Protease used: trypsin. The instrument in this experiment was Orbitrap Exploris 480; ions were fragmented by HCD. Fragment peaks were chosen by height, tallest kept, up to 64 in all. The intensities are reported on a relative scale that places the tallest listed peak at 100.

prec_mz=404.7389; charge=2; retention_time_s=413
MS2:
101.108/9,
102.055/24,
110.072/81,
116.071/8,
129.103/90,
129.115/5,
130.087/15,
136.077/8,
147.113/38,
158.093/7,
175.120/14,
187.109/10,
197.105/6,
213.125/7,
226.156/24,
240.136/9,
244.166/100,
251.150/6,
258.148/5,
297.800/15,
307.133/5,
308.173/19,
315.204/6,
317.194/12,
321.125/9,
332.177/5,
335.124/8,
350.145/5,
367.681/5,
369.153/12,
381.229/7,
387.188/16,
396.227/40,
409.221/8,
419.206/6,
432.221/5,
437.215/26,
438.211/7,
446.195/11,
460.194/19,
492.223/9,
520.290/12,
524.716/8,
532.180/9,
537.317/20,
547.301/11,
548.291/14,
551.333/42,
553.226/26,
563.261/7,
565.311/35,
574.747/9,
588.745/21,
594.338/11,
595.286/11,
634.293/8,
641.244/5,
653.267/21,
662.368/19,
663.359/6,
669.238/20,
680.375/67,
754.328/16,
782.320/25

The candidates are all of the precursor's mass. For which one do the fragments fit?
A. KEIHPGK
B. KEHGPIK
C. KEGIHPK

Which one? C, KEGIHPK. Counting the matched b and y ions gives 5 for A, 5 for B and 8 for C.

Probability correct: 0.99
Explained peaks: 101.108 = a1+ | 102.055 = imm. E | 110.072 = imm. H | 129.103 = y1-H2O+ | 130.087 = y1-NH3+ | 147.113 = y1+ | 226.156 = y2-H2O+ | 240.136 = b2-H2O+ | 244.166 = y2+ | 251.150 = internal-IH | 258.148 = b2+ | 308.173 = internal-GIH | 332.177 = y6-NH3++ | 381.229 = y3+ | 396.227 = precursor-NH3++ | 437.215 = internal-EGIH | 537.317 = a5+ | 547.301 = b5-H2O+ | 548.291 = b5-NH3+ | 551.333 = y5+ | 565.311 = b5+ | 662.368 = b6+ | 680.375 = y6+